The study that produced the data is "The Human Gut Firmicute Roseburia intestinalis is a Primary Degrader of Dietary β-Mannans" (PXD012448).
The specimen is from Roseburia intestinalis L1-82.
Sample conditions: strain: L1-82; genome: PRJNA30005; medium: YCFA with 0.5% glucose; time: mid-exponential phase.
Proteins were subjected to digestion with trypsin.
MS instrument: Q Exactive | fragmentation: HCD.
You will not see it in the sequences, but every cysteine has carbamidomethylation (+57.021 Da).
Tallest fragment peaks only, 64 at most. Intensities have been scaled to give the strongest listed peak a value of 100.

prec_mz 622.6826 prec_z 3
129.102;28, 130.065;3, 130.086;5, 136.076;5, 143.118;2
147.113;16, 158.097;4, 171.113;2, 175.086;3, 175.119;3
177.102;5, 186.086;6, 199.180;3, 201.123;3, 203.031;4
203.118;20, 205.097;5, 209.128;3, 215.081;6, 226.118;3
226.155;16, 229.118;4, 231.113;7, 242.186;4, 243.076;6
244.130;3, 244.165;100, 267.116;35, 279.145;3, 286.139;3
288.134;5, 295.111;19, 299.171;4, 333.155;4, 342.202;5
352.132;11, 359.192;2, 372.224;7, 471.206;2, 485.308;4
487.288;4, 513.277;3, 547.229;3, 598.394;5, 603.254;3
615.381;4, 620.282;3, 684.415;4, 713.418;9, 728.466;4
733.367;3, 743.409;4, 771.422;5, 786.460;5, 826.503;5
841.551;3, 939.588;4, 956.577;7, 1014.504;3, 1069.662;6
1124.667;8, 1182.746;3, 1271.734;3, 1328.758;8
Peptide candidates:
#1 M[+15.9949]FGFGQLIDILKKDPK 0.99
Modified residues: oxidation on M1 | Chemical formula: C87H140N20O23S | Theoretical neutral mass: 1865.0121 Da | Error: +7.4 ppm | Matched intensity: 71% | Bonds covered: 13 of 15 | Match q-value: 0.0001 | Neutral mass: 1865.026 Da
Identified fragments: {"129.102": "y1-H2O", "130.086": "y1-NH3", "147.113": "y1", "177.102": "FG-CO internal", "186.086": "GQ internal", "201.123": "ID-CO internal", "205.097": "FG internal", "226.155": "y2-H2O", "229.118": "ID internal", "231.113": "b2-CH4SO", "242.186": "LK internal", "244.130": "KD internal", "244.165": "y2", "267.116": "a2", "288.134": "b3-CH4SO", "295.111": "b2", "299.171": "GQL internal", "333.155": "FGQ internal", "342.202": "LID internal", "352.132": "b3", "359.192": "y3", "372.224": "KKD internal", "485.308": "LKKD internal", "487.288": "y4", "615.381": "y5", "620.282": "b6-CH4SO", "684.415": "y12++", "728.466": "y6", "733.367": "b7-CH4SO", "786.460": "y14++", "841.551": "y7", "956.577": "y8", "1069.662": "y9", "1182.746": "y10"}